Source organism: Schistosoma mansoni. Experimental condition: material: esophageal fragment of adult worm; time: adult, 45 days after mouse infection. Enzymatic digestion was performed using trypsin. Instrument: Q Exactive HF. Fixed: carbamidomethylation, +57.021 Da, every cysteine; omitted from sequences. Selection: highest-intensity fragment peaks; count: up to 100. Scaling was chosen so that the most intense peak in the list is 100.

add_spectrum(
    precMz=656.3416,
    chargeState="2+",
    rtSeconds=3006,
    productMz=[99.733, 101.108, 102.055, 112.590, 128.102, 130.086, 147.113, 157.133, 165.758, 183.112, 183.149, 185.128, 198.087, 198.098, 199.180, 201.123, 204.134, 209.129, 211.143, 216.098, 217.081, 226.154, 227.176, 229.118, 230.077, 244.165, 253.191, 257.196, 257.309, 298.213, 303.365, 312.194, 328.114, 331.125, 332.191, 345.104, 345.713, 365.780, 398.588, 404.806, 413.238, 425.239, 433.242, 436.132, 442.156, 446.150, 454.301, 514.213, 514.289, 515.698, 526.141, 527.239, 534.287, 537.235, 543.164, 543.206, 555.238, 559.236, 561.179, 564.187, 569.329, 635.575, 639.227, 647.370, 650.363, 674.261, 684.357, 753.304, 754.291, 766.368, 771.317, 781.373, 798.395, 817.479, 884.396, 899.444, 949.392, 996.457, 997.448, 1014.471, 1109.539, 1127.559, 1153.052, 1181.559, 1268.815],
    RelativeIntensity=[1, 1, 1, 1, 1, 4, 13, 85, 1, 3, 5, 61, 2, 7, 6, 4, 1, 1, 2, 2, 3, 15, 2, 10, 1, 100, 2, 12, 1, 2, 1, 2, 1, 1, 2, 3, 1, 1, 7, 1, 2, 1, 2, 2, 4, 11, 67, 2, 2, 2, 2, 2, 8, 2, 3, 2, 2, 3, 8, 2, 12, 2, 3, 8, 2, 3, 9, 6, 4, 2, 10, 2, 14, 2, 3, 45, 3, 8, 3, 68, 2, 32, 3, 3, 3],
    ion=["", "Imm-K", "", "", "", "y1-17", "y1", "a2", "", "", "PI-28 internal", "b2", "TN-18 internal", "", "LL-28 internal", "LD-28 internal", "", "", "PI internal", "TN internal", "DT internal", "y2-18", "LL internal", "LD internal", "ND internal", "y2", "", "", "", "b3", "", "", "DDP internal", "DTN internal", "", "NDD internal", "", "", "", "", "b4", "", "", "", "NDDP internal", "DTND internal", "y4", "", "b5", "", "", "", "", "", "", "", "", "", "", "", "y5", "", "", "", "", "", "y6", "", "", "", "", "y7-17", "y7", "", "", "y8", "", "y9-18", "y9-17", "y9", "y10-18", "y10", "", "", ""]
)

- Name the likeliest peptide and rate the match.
  ALLDTNDDPIPK - 0.99

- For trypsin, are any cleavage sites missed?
  No missed sites.